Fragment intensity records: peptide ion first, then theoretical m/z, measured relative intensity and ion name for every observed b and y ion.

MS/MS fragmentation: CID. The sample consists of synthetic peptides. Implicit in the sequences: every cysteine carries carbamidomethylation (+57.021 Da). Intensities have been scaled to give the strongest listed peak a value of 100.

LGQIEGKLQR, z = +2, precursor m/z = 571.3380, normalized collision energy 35
171.113  2.78 b2;
175.119  6.95 y1;
299.171  45.83 b3;
301.193  1.39 y5++;
303.178  9.72 y2;
365.714  2.78 y6++;
412.255  9.72 b4;
416.262  33.33 y3;
422.256  9.72 y7++;
486.285  30.57 y8++;
514.796  70.85 y9++;
541.298  20.84 b5;
544.357  18.05 y4;
598.320  4.17 b6;
601.378  83.35 y5;
726.414  8.33 b7;
730.421  100.00 y6;
839.499  8.33 b8;
843.505  61.13 y7;
967.557  12.50 b9;
971.563  4.17 y8

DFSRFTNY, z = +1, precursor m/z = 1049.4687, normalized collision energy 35
506.236  6.00 b4;
653.304  2.00 b5;
700.341  1.00 y5;
754.352  4.00 b6;
787.373  4.00 y6;
868.395  17.00 b7;
934.442  100.00 y7

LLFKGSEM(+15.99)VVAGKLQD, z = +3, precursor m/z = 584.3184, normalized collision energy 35
227.175  3.00 b2;
365.708  3.00 y7++;
374.244  2.00 b3;
375.187  1.00 y3;
415.243  3.00 y8++;
461.739  8.00 b8++;
488.760  4.00 y9++;
502.339  7.00 b4;
503.282  5.00 y4;
511.273  40.99 b9++;
553.282  4.00 y10++;
559.360  4.00 b5;
560.304  100.00 y5;
596.798  24.00 y11++;
625.308  1.00 y12++;
631.341  58.98 y6;
646.392  2.00 b6;
688.884  3.00 b13++;
689.356  4.00 y13++;
730.409  15.00 y7;
745.426  9.00 b14++;
762.890  12.00 y14++;
775.435  2.00 b7;
809.455  31.01 b15++;
819.432  3.00 y15++;
829.478  2.00 y8;
922.470  5.00 b8;
1021.539  11.00 b9

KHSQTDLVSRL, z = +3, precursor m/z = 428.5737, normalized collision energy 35
132.102  2.00 y1;
237.655  8.00 y4++;
241.130  1.00 b4++;
266.161  5.00 b2;
288.203  3.00 y2;
291.653  3.00 b5++;
294.197  9.00 y5++;
349.167  68.99 b6++;
353.193  4.00 b3;
375.235  93.99 y3;
402.235  5.00 y7++;
405.709  40.99 b7++;
455.243  15.00 b8++;
466.264  2.00 y8++;
474.303  100.00 y4;
481.252  4.00 b4;
498.759  2.00 b9++;
509.780  3.00 y9++;
576.810  11.00 b10++;
578.309  6.00 y10++;
582.299  4.00 b5;
587.388  42.99 y5;
697.326  14.00 b6;
702.414  11.00 y6;
803.462  2.00 y7;
810.410  10.00 b7

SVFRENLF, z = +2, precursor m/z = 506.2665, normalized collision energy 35
166.086  36.01 y1;
187.108  13.00 b2;
279.170  10.00 y2;
334.176  1.00 b3;
339.682  1.00 y5++;
367.185  2.00 b6++;
393.213  3.00 y3;
413.216  6.00 y6++;
423.727  50.00 b7++;
490.277  6.00 b4;
522.256  1.00 y4;
619.320  5.00 b5;
678.357  5.00 y5;
733.363  17.00 b6;
825.425  58.98 y6;
846.447  100.00 b7

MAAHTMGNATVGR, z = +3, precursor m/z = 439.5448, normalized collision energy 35
175.119  6.06 y1;
203.085  9.09 b2;
216.632  12.12 y4++;
232.140  24.24 y2;
252.150  6.06 y5++;
309.172  3.03 y6++;
322.138  3.03 b6++;
331.209  69.68 y3;
337.683  6.06 y7++;
350.649  3.03 b7++;
403.203  3.03 y8++;
407.670  24.24 b8++;
411.181  12.12 b4;
432.257  93.95 y4;
453.727  3.03 y9++;
493.713  21.22 b10++;
503.294  21.22 y5;
512.229  3.03 b5;
522.256  6.06 y10++;
543.247  9.09 b11++;
557.775  54.54 y11++;
593.293  100.00 y12++;
617.337  3.03 y6;
643.269  6.06 b6;
674.358  9.09 y7;
700.291  6.06 b7;
814.333  9.09 b8;
885.371  6.06 b9

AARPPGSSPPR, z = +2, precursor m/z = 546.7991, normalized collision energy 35
175.119  4.00 y1;
272.172  1.00 y2;
299.183  43.99 b3;
300.659  4.00 y6++;
349.185  5.00 y7++;
362.690  2.00 b8++;
369.224  9.00 y3;
396.235  1.00 b4;
397.711  29.00 y8++;
411.217  7.00 b9++;
456.257  3.00 y4;
459.743  3.00 b10++;
475.762  7.00 y9++;
493.288  3.00 b5;
511.281  7.00 y10++;
600.310  5.00 y6;
637.342  1.00 b7;
697.363  16.00 y7;
724.374  23.00 b8;
794.416  100.00 y8;
918.479  4.00 b10

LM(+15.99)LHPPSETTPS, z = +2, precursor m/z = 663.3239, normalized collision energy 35
203.103  22.00 y2;
304.150  3.00 y3;
461.229  1.00 b8++;
511.270  8.00 b4;
534.241  2.00 y5;
562.276  8.00 b10++;
606.782  4.00 y11++;
608.323  2.00 b5;
610.803  5.00 b11++;
621.273  2.00 y6;
792.407  2.00 b7;
815.378  9.00 y8;
921.450  6.00 b8;
952.437  2.00 y9;
1022.498  7.00 b9;
1065.521  2.00 y10;
1123.545  100.00 b10

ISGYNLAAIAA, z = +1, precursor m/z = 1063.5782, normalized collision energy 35
529.334  3.00 y6;
535.251  4.00 b5;
643.377  1.00 y7;
648.335  4.00 b6;
719.372  9.00 b7;
790.409  40.99 b8;
903.493  100.00 b9;
950.494  7.00 y10;
974.531  75.98 b10

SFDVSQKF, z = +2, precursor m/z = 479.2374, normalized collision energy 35
166.086  15.00 y1;
235.108  30.00 b2;
294.181  10.00 y2;
350.135  28.00 b3;
362.187  1.00 y6++;
396.698  7.00 b7++;
422.240  9.00 y3;
435.721  2.00 y7++;
449.203  27.00 b4;
509.272  49.00 y4;
536.235  4.00 b5;
608.340  21.00 y5;
664.294  11.00 b6;
723.367  100.00 y6;
792.389  30.00 b7

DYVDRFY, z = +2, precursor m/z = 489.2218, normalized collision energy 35
182.081  83.98 y1;
279.098  43.99 b2;
329.150  6.00 y2;
350.177  4.00 y5++;
378.166  18.01 b3;
398.685  37.01 b6++;
431.708  3.00 y6++;
600.278  47.00 y4;
649.294  7.00 b5;
699.346  83.01 y5;
796.362  100.00 b6